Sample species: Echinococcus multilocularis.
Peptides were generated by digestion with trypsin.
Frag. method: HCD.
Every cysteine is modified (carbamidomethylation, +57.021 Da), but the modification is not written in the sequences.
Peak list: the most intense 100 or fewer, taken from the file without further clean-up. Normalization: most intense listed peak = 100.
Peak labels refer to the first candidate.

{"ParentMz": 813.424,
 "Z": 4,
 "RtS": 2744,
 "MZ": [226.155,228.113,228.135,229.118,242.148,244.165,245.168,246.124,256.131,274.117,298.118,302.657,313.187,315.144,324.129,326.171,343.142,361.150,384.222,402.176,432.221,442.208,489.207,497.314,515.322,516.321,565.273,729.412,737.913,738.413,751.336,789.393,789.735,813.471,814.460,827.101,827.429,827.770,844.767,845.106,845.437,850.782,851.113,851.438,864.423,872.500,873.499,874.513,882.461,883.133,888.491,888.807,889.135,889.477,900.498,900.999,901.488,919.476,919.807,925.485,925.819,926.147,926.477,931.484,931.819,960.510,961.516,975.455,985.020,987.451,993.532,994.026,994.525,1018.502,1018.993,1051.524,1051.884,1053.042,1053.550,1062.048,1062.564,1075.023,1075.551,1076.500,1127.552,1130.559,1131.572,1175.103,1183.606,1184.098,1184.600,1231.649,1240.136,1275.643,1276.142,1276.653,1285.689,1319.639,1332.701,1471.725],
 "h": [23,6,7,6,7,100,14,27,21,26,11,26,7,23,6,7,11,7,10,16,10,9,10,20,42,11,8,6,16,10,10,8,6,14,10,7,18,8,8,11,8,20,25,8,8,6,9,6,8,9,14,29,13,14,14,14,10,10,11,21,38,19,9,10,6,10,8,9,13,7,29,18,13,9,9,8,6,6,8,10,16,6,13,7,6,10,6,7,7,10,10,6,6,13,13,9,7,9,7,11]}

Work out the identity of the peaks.
y2 = 244.165; y5 = 515.322; y7 = 729.412; y13^2 = 737.913; y16^2 = 900.498; y18^2 = 993.532; y19^2 = 1062.048; y21^2 = 1183.606; y21^3 = 789.393; y22^2 = 1240.136; y22^3 = 827.101; y23^2 = 1275.643; y23^3 = 850.782; y2-H2O = 226.155; y4-H2O = 384.222; y5-H2O = 497.314; y18-NH3^2 = 985.020; y19-H2O^2 = 1053.042; y21-NH3^2 = 1175.103; y22-NH3^2 = 1231.649; b3-H2O = 256.131; b4-H2O = 442.208; int QIA = 313.187; int EHG = 324.129; int PLD = 326.171; int SSW-H2O = 343.142; int SSW = 361.150; int SWQ = 402.176; int SSWQ = 489.207; y2 isotope = 245.168; y5 isotope = 516.321; y13^2 isotope = 738.413; y22^3 isotope = 827.429; y22^3 2nd isotope = 827.770; y23^3 isotope = 851.113; y16^2 isotope = 900.999; y18^2 isotope = 994.026; y18^2 2nd isotope = 994.525; y19-H2O^2 isotope = 1053.550; y21^2 isotope = 1184.098; y21^2 2nd isotope = 1184.600; y23^2 isotope = 1276.142; y23^2 2nd isotope = 1276.653

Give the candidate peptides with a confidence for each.
VSSWQIALNEHGEPLDVLYDRVVDIGTPK (99%)

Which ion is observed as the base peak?
The ion observed at m/z 244.165 is y2. It represents the last 2 residues (PK), charge 1+.

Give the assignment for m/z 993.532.
The peak at m/z 993.532 is y18^2: the last 18 residues (GEPLDVLYDRVVDIGTPK), charge 2+.

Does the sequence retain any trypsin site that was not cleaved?
1, C-terminal to R21.

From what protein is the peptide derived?
Enoyl-[acyl-carrier-protein] reductase, mitochondrial (EmuJ_000727100, A0A068Y8Y4), residues 20 to 48.